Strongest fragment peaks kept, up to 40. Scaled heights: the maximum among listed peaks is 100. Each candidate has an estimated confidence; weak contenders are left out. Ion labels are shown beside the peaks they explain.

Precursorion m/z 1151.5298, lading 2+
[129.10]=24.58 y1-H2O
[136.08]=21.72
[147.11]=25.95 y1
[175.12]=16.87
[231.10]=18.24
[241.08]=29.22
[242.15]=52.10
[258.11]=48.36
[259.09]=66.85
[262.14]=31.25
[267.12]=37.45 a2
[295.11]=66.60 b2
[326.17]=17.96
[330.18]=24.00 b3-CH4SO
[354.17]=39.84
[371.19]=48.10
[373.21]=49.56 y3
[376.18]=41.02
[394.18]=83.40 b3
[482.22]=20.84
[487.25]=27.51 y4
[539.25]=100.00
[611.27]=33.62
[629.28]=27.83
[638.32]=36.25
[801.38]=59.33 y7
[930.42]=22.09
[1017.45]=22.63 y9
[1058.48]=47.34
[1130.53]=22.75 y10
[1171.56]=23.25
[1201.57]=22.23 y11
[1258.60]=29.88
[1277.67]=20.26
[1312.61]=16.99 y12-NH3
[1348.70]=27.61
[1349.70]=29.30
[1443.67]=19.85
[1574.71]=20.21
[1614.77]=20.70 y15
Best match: M[Oxidation]FVFM[Oxidation]ADVQALTDNAENPEK
Match probability: 0.90
Modified residues: oxidation on M1 and oxidation on M5
Formula: C99H152N24O35S2
Explained intensity: 36%
Backbone bonds with an ion: 10 of 19
Measured neutral mass: 2301.045 Da

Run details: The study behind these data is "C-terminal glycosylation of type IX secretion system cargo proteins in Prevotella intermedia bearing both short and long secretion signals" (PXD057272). Species: Prevotella intermedia ATCC 25611 = DSM 20706. Sample details: strain: ATCC 25611; medium: brain-heart infusion and tryptic soy broth with hemin, vitamin K and cysteine; time: 24 h growth. Digested with trypsin. The spectra were recorded on Orbitrap Fusion Lumos.